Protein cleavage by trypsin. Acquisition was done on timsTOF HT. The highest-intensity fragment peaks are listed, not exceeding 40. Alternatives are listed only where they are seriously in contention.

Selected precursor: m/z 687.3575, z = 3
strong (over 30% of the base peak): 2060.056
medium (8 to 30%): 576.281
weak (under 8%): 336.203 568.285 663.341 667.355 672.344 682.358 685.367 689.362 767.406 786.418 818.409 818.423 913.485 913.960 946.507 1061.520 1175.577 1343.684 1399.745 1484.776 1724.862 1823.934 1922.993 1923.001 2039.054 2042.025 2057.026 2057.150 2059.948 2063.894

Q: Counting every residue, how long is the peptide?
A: 18 residues in total.

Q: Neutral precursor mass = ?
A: Mass (neutral) 2059.051 Da, computed as (m/z − 1.00728) × 3.

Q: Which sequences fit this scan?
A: HVVYSVTVNN[Deamidated]KEIPNMSK
Certainty: strong
Not ruled out: HVVYSVTVN[Deamidated]NKEIPNMSK [very weak]
Same sequence; the site is what is uncertain.

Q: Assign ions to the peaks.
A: 336.203 b3, 568.285 b5-H2O, 576.281 y5, 667.355 b6-H2O, 672.344 y6-NH3, 685.367 b6, 689.362 y6, 786.418 b7, 818.409 y7, 913.960 b16 2+, 946.507 y8, 1061.520 y9, 1175.577 y10, 1484.776 b13, 1724.862 y15, 1823.934 y16, 1922.993 y17, 2060.056 precursor

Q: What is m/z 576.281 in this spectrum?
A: The signal at m/z 576.281 corresponds to y5, namely the last 5 residues (PNMSK), charge 1+.